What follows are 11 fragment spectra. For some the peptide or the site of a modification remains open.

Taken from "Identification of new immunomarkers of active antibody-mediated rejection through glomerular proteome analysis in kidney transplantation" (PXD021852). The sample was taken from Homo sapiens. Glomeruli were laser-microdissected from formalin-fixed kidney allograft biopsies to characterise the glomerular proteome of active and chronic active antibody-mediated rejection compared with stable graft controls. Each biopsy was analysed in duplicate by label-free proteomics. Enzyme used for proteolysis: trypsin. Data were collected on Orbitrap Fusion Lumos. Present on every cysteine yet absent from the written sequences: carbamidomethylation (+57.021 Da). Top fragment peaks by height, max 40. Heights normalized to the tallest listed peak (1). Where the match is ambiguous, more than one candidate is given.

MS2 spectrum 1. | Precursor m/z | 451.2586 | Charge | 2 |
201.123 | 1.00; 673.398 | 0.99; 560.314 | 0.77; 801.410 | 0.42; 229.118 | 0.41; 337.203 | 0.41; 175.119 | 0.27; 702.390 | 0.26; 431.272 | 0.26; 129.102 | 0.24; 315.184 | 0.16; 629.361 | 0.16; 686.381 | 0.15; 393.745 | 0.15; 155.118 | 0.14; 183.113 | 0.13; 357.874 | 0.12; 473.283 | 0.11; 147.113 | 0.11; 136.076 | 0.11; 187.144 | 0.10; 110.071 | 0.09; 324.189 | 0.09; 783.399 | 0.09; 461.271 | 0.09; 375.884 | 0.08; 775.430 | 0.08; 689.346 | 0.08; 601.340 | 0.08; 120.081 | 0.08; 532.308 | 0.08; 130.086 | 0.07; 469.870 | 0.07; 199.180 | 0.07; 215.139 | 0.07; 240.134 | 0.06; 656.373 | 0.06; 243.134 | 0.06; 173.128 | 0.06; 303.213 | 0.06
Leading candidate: DLLEQKR [99%]
Observed mass: 900.503 Da
Assignments:
mz,ion
175.119,y1
201.123,a2
215.139,int. LE-28
229.118,b2
243.134,int. LE
303.213,y2
324.189,b3-18
337.203,y5(2+)
393.745,y6(2+)
431.272,y3
560.314,y4
656.373,y5-17
673.398,y5

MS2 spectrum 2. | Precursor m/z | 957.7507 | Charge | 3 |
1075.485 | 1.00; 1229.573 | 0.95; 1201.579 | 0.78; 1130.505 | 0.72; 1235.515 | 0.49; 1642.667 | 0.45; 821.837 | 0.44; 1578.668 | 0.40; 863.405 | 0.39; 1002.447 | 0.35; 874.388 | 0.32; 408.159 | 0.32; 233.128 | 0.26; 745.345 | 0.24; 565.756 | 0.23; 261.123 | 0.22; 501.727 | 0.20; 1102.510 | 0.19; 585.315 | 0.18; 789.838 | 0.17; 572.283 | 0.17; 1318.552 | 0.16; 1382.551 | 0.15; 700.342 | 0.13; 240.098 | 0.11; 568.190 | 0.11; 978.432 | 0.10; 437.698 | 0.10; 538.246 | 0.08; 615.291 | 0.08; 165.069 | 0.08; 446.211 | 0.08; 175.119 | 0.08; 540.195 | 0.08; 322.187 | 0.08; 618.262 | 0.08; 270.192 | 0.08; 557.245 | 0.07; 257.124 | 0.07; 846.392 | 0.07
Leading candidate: IREWCEQQVPYM[+15.9949]CPDYQSYFR [99%]
Observed mass: 2870.230 Da
Assignments:
mz,ion
175.119,y1
233.128,int. PY-28
257.124,int. QQ
261.123,int. PY
270.192,b2
322.187,y2
408.159,int. PYM[+15.9949]
437.698,b6(2+)
501.727,b7(2+)
538.246,y8(2+)
557.245,b8-17(2+)
565.756,b8(2+)
568.190,int. PYM[+15.9949]C
572.283,y4
585.315,b4
615.291,b9(2+)
618.262,y9(2+)
700.342,y5
745.345,b5
789.838,y12-64(2+)
821.837,y12(2+)
846.392,a6
863.405,y6
874.388,b6
978.432,y7
1002.447,b7
1075.485,y8
1102.510,a8
1130.505,b8
1201.579,a9
1229.573,b9
1235.515,y9
1318.552,y10-64
1382.551,y10
1578.668,y12-64
1642.667,y12

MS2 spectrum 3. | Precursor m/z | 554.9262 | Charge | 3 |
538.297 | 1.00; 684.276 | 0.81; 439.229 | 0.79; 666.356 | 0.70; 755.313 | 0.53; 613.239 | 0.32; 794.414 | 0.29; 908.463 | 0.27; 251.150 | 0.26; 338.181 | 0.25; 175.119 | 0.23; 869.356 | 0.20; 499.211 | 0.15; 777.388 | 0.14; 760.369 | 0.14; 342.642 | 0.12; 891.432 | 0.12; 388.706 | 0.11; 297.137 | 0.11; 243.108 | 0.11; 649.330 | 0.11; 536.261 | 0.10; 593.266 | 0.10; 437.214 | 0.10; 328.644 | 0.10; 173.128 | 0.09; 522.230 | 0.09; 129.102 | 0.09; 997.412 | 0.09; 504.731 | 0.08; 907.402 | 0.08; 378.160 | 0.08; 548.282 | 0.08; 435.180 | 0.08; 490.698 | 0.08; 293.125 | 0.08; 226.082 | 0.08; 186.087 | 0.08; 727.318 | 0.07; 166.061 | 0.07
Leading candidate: IHSDCAANQQVTYR [99%]
Observed mass: 1661.757 Da
Assignments:
mz,ion
175.119,y1
186.087,int. AN
243.108,int. NQ
251.150,b2
338.181,b3
342.642,b6(2+)
378.160,b7(2+)
388.706,y6-18(2+)
435.180,b8(2+)
439.229,y3
490.698,b9-17(2+)
499.211,b9(2+)
538.297,y4
613.239,b5
649.330,y5-17
666.356,y5
684.276,b6
727.318,a7
755.313,b7
777.388,y6-17
794.414,y6
869.356,b8
891.432,y7-17
908.463,y7
997.412,b9

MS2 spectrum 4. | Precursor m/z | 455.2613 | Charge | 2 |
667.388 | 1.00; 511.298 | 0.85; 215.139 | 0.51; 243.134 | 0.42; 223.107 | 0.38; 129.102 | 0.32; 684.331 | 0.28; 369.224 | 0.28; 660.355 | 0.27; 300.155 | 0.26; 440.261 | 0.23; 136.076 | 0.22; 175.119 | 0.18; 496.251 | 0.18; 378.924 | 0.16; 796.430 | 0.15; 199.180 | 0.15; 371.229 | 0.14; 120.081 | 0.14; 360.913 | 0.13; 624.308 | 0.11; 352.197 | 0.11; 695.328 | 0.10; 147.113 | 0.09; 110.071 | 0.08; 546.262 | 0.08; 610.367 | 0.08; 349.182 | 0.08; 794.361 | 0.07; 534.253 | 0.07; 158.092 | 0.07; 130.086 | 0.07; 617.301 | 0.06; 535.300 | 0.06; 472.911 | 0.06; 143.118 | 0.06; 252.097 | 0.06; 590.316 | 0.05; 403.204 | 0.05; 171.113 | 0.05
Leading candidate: LEGVAAPPR [99%]
Observed mass: 908.508 Da
Assignments:
mz,ion
143.118,int. VA-28
158.092,y1-17
171.113,int. VA
175.119,y1
215.139,a2
243.134,b2
300.155,b3
352.197,y3-17
369.224,y3
440.261,y4
511.298,y5
610.367,y6
667.388,y7
796.430,y8

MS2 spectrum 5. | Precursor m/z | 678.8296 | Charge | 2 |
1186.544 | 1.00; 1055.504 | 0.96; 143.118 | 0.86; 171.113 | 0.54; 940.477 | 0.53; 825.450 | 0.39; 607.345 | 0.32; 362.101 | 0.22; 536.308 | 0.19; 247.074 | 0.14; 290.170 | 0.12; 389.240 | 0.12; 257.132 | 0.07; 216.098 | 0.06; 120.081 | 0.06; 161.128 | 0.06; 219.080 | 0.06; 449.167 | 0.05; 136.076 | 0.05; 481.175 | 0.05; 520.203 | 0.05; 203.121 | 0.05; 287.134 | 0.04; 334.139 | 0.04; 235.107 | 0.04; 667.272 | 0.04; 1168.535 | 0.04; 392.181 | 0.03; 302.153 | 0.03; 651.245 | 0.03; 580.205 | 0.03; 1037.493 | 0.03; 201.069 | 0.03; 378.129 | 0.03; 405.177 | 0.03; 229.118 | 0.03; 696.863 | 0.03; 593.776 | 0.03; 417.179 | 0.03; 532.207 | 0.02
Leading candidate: LGFADFEDMIAK [55%]
Observed mass: 1355.645 Da
Assignments:
mz,ion
120.081,Imm-F
143.118,a2
171.113,b2
334.139,int. FAD
593.776,y10(2+)
1168.535,y10-18
1186.544,y10

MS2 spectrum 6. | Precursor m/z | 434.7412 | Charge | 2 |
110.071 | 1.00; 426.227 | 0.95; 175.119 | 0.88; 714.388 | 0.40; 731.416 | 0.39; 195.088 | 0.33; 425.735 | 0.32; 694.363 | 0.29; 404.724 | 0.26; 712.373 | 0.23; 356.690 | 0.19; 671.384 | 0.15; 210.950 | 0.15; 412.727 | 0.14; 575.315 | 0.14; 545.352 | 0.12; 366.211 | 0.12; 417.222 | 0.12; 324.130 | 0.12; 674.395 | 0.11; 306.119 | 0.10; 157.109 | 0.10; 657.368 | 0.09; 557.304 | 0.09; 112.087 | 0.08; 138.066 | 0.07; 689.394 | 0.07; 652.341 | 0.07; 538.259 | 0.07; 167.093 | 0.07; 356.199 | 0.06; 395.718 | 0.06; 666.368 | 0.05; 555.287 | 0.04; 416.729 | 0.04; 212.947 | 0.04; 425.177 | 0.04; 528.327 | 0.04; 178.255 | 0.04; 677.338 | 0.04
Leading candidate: HGETLRR [99%]
Observed mass: 867.468 Da
Assignments:
mz,ion
110.071,Imm-H
112.087,Imm-R-17
157.109,y1-18
167.093,a2
175.119,y1
195.088,b2
306.119,b3-18
324.130,b3
366.211,y6(2+)
425.177,b4
425.735,precursor-18(2+)
426.227,precursor-17(2+)
528.327,y4-17
538.259,b5
545.352,y4
657.368,y5-17
666.368,a6
674.395,y5
677.338,b6-17
694.363,b6
714.388,y6-17
731.416,y6

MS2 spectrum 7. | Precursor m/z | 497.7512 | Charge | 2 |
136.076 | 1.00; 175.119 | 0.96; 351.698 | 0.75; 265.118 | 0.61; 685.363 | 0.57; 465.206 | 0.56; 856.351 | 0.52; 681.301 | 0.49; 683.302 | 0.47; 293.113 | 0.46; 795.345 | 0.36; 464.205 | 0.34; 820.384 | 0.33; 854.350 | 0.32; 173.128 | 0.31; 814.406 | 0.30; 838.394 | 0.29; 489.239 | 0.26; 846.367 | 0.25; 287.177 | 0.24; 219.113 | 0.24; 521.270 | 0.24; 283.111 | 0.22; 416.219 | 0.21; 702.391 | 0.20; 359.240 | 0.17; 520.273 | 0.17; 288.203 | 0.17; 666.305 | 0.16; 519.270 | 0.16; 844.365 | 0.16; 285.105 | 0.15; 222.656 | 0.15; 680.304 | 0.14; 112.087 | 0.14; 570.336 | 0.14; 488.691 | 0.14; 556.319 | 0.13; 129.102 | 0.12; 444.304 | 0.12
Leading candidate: YEEEIRR [99%]
Observed mass: 993.488 Da
Assignments:
mz,ion
112.087,Imm-R-17
136.076,Imm-Y
175.119,y1
265.118,a2
287.177,y4(2+)
293.113,b2
351.698,y5(2+)
416.219,y6(2+)
444.304,y3
489.239,precursor-17(2+)
556.319,y4-17
685.363,y5-17
702.391,y5
814.406,y6-17
820.384,b6

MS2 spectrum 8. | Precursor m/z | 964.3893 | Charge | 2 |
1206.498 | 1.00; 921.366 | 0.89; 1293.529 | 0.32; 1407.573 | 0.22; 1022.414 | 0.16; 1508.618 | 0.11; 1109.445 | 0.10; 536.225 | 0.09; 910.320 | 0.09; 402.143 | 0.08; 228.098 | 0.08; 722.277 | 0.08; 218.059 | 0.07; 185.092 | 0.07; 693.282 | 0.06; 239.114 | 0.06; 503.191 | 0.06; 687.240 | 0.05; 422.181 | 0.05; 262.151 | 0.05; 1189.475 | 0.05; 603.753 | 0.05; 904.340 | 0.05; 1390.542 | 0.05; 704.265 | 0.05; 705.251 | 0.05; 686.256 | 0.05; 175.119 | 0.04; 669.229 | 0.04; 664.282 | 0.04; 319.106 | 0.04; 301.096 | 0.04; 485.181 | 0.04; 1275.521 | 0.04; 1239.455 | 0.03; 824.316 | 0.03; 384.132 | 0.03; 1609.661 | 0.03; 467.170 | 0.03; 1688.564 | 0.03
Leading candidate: GCTTTNSPSTPCQNCSR [99%]
Observed mass: 1926.764 Da
Assignments:
mz,ion
175.119,y1
185.092,int. SP
218.059,b2
262.151,y2
301.096,b3-18
319.106,b3
402.143,b4-18
422.181,y3
503.191,b5-18
536.225,y4
603.753,y10(2+)
664.282,y5
704.265,b7-18
705.251,b7-17
722.277,b7
824.316,y6
904.340,y7-17
921.366,y7
1022.414,y8
1109.445,y9
1189.475,y10-17
1206.498,y10
1275.521,y11-18
1293.529,y11
1390.542,y12-17
1407.573,y12
1508.618,y13
1609.661,y14

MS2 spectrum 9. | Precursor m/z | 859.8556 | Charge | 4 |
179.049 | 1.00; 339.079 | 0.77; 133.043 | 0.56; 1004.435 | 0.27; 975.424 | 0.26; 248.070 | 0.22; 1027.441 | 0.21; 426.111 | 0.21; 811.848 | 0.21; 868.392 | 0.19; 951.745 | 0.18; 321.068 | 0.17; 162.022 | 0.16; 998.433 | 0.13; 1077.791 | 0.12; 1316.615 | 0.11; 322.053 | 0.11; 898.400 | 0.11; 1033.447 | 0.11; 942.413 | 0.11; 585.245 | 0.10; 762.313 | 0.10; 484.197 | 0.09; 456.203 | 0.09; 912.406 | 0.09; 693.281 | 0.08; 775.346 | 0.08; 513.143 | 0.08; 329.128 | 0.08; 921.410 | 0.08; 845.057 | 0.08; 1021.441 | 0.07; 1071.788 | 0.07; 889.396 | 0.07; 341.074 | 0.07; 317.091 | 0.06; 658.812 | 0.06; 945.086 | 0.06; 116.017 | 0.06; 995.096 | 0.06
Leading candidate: VSCHTTCYRPTCVISSCPRPLCCASSCC [90%]
Observed mass: 3435.393 Da
Assignments:
mz,ion
133.043,Imm-C(cam)
179.049,y1
248.070,int. SC
321.068,y2-18
329.128,b3-18
339.079,y2
426.111,y3
456.203,a4
484.197,b4
513.143,y4
585.245,b5
762.313,b12(2+)
811.848,b13(2+)
845.057,b21(3+)
868.392,b14(2+)
898.400,b22(3+)
951.745,b23(3+)
975.424,b24(3+)
1004.435,b25(3+)
1033.447,b26(3+)

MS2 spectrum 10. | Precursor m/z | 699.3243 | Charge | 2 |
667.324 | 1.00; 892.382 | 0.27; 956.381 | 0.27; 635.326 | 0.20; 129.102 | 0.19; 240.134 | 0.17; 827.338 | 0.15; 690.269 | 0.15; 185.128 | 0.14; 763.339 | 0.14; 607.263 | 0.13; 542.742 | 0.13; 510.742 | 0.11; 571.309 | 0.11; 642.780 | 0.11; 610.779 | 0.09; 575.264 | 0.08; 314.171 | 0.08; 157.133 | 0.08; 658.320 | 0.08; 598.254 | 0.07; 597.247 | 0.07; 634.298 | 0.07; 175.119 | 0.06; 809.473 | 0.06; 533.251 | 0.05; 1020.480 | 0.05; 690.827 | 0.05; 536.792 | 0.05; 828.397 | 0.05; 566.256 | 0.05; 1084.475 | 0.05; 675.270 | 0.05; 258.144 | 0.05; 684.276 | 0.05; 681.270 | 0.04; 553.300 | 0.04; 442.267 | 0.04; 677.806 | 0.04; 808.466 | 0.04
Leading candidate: LAEKEETGM[+15.9949]AM[+15.9949]R [99%]
Observed mass: 1396.634 Da
Assignments:
mz,ion
157.133,a2
175.119,y1
185.128,b2
314.171,b3
442.267,b4
510.742,y9-64(2+)
533.251,y5-64
542.742,y9(2+)
553.300,b5-18
571.309,b5
575.264,y10-64(2+)
597.247,y5
598.254,y10-18(2+)
607.263,y10(2+)
610.779,y11-64(2+)
634.298,y6-64
642.780,y11(2+)
667.324,precursor-64(2+)
681.270,y6-17
763.339,y7-64
827.338,y7
892.382,y8-64
956.381,y8
1020.480,y9-64
1084.475,y9

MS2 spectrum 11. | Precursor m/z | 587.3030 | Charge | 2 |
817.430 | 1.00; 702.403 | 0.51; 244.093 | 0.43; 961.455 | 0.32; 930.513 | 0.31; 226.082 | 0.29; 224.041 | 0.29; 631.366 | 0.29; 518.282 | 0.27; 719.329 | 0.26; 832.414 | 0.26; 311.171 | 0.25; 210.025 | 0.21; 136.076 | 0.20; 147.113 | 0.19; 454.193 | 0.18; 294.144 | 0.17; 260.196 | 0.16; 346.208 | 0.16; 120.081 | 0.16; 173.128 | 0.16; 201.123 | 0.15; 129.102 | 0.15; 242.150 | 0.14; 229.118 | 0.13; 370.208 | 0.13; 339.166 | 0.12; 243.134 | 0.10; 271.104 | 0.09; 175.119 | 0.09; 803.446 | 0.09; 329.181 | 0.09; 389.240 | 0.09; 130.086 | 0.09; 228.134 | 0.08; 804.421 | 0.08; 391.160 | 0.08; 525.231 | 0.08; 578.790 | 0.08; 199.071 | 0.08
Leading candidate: ENIDALEELK [99%]
Observed mass: 1172.591 Da
Assignments:
mz,ion
129.102,y1-18
130.086,y1-17
147.113,y1
201.123,int. ID-28
226.082,b2-18
228.134,int. NI
229.118,int. ID
243.134,int. LE
244.093,b2
260.196,y2
329.181,a3
339.166,b3-18
389.240,y3
454.193,b4-18
518.282,y4
525.231,b5-18
578.790,precursor-17(2+)
631.366,y5
702.403,y6
817.430,y7
930.513,y8